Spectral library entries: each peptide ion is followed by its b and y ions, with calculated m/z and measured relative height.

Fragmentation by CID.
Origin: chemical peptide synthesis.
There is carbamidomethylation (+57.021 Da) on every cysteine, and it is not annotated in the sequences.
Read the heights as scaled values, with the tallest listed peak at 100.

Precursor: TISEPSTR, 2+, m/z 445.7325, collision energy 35
215.139;30.00 = b2+|302.171;2.00 = b3+|338.667;2.00 = y6++|431.214;5.00 = b4+|
460.251;12.00 = y4+|589.294;4.00 = y5+|676.326;100.00 = y6+

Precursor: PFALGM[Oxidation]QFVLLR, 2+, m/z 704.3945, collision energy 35
245.128;21.00 = b2+|288.203;10.00 = y2+|316.166;43.99 = b3+|401.287;43.99 = y3+|
429.250;16.00 = b4+|486.271;5.00 = b5+|490.273;2.00 = y8++|500.355;16.00 = y4+|
546.815;5.00 = y9++|582.334;12.00 = y10++|633.307;4.00 = b6+|647.424;16.00 = y5+|
655.868;9.00 = y11++|761.365;5.00 = b7+|775.482;17.00 = y6+|908.433;6.00 = b8+|
922.518;17.00 = y7+|979.539;100.00 = y8+|1007.502;21.00 = b9+|1092.623;43.99 = y9+|
1120.586;12.00 = b10+|1163.661;48.00 = y10+|1233.670;13.00 = b11+|1310.729;4.00 = y11+

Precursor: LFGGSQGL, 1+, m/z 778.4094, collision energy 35
261.160;2.00 = b2+|317.182;15.00 = y3+|318.181;2.00 = b3+|375.203;5.00 = b4+|
404.214;15.00 = y4+|461.235;11.00 = y5+|462.235;8.00 = b5+|518.257;100.00 = y6+|
590.293;81.01 = b6+|647.315;68.02 = b7+|665.325;29.00 = y7+

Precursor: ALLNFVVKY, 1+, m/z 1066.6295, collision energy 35
310.176;4.35 = y2+|409.245;15.94 = y3+|412.255;18.84 = b4+|508.313;13.05 = y4+|
559.324;57.96 = b5+|655.381;24.63 = y5+|658.392;100.00 = b6+|757.461;97.12 = b7+|
769.424;24.63 = y6+|882.508;23.19 = y7+|885.556;21.74 = b8+

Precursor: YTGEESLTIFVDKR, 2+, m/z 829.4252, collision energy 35
265.118;4.00 = b2+|303.214;68.99 = y2+|418.241;18.01 = y3+|451.182;7.00 = b4+|
517.309;15.00 = y4+|539.816;2.00 = y9++|580.225;11.00 = b5+|604.338;16.00 = y10++|
664.378;99.02 = y5+|667.257;2.00 = b6+|668.859;5.00 = y11++|697.370;73.00 = y12++|
742.369;2.00 = b13++|747.894;38.99 = y13++|777.462;50.98 = y6+|780.341;14.00 = b7+|
878.509;100.00 = y7+|881.389;7.00 = b8+|991.594;36.01 = y8+|994.473;11.00 = b9+|
1078.625;68.99 = y9+|1141.541;3.00 = b10+|1207.668;35.01 = y10+|1240.610;4.00 = b11+|
1336.711;4.00 = y11+|1355.637;24.00 = b12+|1393.732;14.00 = y12+|1483.731;3.00 = b13+

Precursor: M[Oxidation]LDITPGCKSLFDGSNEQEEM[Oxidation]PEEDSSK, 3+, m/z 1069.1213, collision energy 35
321.177;2.00 = y3+|376.154;8.00 = b3+|436.204;6.00 = y4+|489.238;6.00 = b4+|
516.746;1.00 = b9++|534.214;1.00 = y9++|565.246;6.00 = y5+|590.285;15.00 = b5+|
662.764;2.00 = y11++|687.338;1.00 = b6+|690.339;1.00 = b12++|694.289;3.00 = y6+|
727.285;2.00 = y12++|744.360;2.00 = b7+|747.852;4.00 = b13++|776.363;1.00 = b14++|
784.307;3.00 = y13++|791.342;83.01 = y7+|819.879;3.00 = b15++|827.823;2.00 = y14++|
856.334;9.00 = y15++|876.900;4.00 = b16++|904.390;4.00 = b8+|913.847;7.00 = y16++|
938.377;24.00 = y8+|941.422;14.00 = b17++|987.381;14.00 = y17++|1005.451;26.00 = b18++|
1032.485;6.00 = b9+|1043.923;4.00 = y18++|1119.517;4.00 = b10+|1134.493;15.00 = b20++|
1151.487;5.00 = y20++|1196.462;20.00 = y10+|1208.011;37.99 = b21++|1231.502;2.00 = y21++|
1232.601;7.00 = b11+|1256.537;3.00 = b22++|1260.013;9.00 = y22++|1308.539;100.00 = y23++|
1321.059;8.00 = b23++|1324.521;8.00 = y11+|1359.063;52.00 = y24++|1379.670;8.00 = b12+|
1385.580;8.00 = b24++|1415.605;15.00 = y25++|1443.094;4.00 = b25++|1453.563;4.00 = y12+|
1486.609;3.00 = b26++|1494.697;8.00 = b13+|1530.126;1.00 = b27++|1551.718;3.00 = b14+|
1567.606;3.00 = y13+|1638.750;2.00 = b15+|1711.660;5.00 = y15+|1752.793;1.00 = b16+|
1826.687;4.00 = y16+|1881.836;1.00 = b17+

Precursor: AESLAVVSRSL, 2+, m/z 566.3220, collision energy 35
201.087;8.00 = b2+|219.134;29.00 = y2+|288.119;5.00 = b3+|330.706;1.00 = y6++|
375.235;38.99 = y3+|401.203;7.00 = b4+|457.259;27.00 = b9++|462.267;60.99 = y4+|
466.282;4.00 = y9++|472.240;21.00 = b5+|500.775;47.00 = b10++|530.803;6.00 = y10++|
561.336;6.00 = y5+|571.309;15.00 = b6+|660.404;54.98 = y6+|670.377;36.01 = b7+|
731.441;32.01 = y7+|757.409;28.00 = b8+|844.525;5.00 = y8+|913.510;100.00 = b9+|
931.557;14.00 = y9+|1000.542;14.00 = b10+

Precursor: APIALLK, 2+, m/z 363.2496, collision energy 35
147.113;2.00 = y1+|169.097;9.00 = b2+|260.197;1.00 = y2+|279.205;5.00 = y5++|
282.181;3.00 = b3+|327.731;100.00 = y6++|353.218;1.00 = b4+|373.281;3.00 = y3+|
444.318;12.00 = y4+|466.302;2.00 = b5+|557.402;31.01 = y5+|579.386;3.00 = b6+|
654.455;7.00 = y6+

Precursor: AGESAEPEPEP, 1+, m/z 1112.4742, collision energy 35
416.178;2.00 = b5+|471.209;25.00 = y4+|642.273;37.99 = b7+|697.304;100.00 = y6+|
868.368;71.00 = b9+|984.416;4.00 = y9+|1041.437;1.00 = y10+

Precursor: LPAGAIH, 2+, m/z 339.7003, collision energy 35
156.077;4.00 = y1+|199.113;5.00 = y4++|211.144;10.00 = b2+|234.632;1.00 = y5++|
282.181;3.00 = b3+|283.158;100.00 = y6++|397.219;5.00 = y4+|468.257;27.00 = y5+|
523.324;3.00 = b6+|565.309;11.00 = y6+

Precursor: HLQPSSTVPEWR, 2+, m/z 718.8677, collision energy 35
251.150;18.99 = b2+|361.198;52.00 = y2+|379.209;10.00 = b3+|529.767;4.00 = y9++|
587.294;23.00 = y4+|593.796;2.00 = y10++|650.326;2.00 = b6+|686.362;4.00 = y5+|
751.373;1.00 = b7+|787.410;3.00 = y6+|850.442;11.00 = b8+|874.442;3.00 = y7+|
961.474;2.00 = y8+|1058.526;100.00 = y9+|1076.537;15.00 = b10+|1186.585;39.99 = y10+|
1262.616;1.00 = b11+|1299.669;4.00 = y11+

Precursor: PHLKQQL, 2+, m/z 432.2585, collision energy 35
132.102;2.00 = y1+|235.119;98.00 = b2+|258.661;2.00 = y4++|260.160;4.00 = y2+|
302.682;5.00 = b5++|348.203;14.00 = b3+|366.711;35.01 = b6++|383.732;100.00 = y6++|
388.219;7.00 = y3+|476.298;8.00 = b4+|516.314;23.00 = y4+|604.357;7.00 = b5+|
629.398;87.01 = y5+|732.415;3.00 = b6+|766.457;6.00 = y6+

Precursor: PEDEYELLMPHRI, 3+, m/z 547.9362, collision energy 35
213.135;2.00 = y3++|227.103;3.00 = b2+|261.661;16.00 = y4++|288.203;2.00 = y2+|
327.181;8.00 = y5++|342.130;3.00 = b3+|383.723;3.00 = y6++|425.262;6.00 = y3+|
440.265;5.00 = y7++|471.172;4.00 = b4+|504.787;8.00 = y8++|522.315;100.00 = y4+|
586.318;3.00 = y9++|634.235;3.00 = b5+|650.840;4.00 = y10++|653.355;29.00 = y5+|
677.803;3.00 = b11++|708.353;11.00 = y11++|755.853;7.00 = b12++|763.278;17.00 = b6+|
766.439;10.00 = y6+|772.874;4.00 = y12++|876.362;32.01 = b7+|879.523;2.00 = y7+|
989.446;21.00 = b8+|1120.487;2.00 = b9+